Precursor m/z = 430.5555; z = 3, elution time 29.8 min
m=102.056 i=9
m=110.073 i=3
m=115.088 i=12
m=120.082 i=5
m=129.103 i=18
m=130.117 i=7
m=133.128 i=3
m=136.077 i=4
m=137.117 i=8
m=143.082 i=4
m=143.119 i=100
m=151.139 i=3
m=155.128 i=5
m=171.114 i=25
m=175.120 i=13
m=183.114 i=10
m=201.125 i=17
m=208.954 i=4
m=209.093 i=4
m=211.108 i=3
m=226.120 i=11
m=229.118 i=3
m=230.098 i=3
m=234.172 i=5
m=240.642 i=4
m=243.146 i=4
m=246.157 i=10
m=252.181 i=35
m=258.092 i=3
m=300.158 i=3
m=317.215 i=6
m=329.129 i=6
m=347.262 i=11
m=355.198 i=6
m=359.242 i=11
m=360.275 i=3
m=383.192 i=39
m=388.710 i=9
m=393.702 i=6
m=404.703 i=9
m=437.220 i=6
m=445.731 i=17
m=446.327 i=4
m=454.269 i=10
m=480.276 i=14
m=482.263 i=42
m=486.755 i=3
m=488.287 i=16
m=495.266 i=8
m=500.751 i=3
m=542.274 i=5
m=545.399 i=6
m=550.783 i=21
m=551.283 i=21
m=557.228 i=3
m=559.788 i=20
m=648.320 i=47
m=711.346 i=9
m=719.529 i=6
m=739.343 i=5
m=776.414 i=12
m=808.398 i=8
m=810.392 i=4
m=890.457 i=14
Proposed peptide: GLEVNKC(+57.02)EIAR selected as M+1
Confidence: high
Molecular formula: C53H93N17O18S
Monoisotopic mass: 1287.6605 Da
Explained intensity: 52%
Protein: Coronin-1A (CORO1A, P31146)
Protein positions: 326-336
Organism: Homo sapiens
Annotated peaks: [(175.120, "y1"), (246.157, "y2"), (359.242, "y3"), (488.287, "y4"), (648.320, "y5"), (776.414, "y6"), (388.710, "y6++"), (890.457, "y7"), (445.731, "y7++"), (495.266, "y8++"), (559.788, "y9++"), (171.114, "b2"), (300.158, "b3"), (437.220, "y7-NH3++"), (486.755, "y8-NH3++"), (550.783, "y9-H2O++"), (143.119, "a2"), (201.125, "int. EV-CO"), (211.108, "int. EV-H2O"), (229.118, "int. EV"), (243.146, "int. NK"), (102.056, "E immonium"), (551.283, "y9-H2O++ 13C")]

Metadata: The sample originates from Homo sapiens. Recorded for this sample: extract: whole proteome; method: triplex SILAC (light/medium/heavy), basic reversed-phase fractionation, Q Exactive; silac mix: light DMSO, medium lenalidomide 1 uM, heavy lenalidomide 10 uM; fraction: 16. The digesting enzyme was trypsin. Frag. method: HCD.